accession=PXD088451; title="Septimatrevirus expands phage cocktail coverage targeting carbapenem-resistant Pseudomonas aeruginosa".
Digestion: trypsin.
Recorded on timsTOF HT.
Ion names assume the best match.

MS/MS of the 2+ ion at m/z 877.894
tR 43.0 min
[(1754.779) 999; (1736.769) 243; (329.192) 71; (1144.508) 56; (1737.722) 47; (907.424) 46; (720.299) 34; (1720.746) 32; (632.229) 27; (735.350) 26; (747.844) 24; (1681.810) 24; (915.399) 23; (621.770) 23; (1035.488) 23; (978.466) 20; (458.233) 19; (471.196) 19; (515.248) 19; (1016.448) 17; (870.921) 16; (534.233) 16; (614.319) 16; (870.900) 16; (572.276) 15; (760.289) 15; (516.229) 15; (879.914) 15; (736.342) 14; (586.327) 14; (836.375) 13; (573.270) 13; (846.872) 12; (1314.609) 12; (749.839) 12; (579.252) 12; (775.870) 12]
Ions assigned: y(3) at 329.192, y(4) at 458.233, y(5) at 572.276, y(6) at 735.350, y(7) at 836.375, y(8) at 907.424, y(9) at 978.466, y(10) at 1035.488, b(5) at 534.233, b(7) at 720.299, b(5)-H2O at 516.229, b(6)-NH3 at 632.229, b(8)-NH3 at 760.289, precursor at 1754.779
Top hit: QGNSFDAGAATYNEPGR
Confidence: 99%
Mods: none
Elemental formula: C73H107N23O28
Intensity explained: 66%
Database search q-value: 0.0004
Measured neutral mass: 1753.773 Da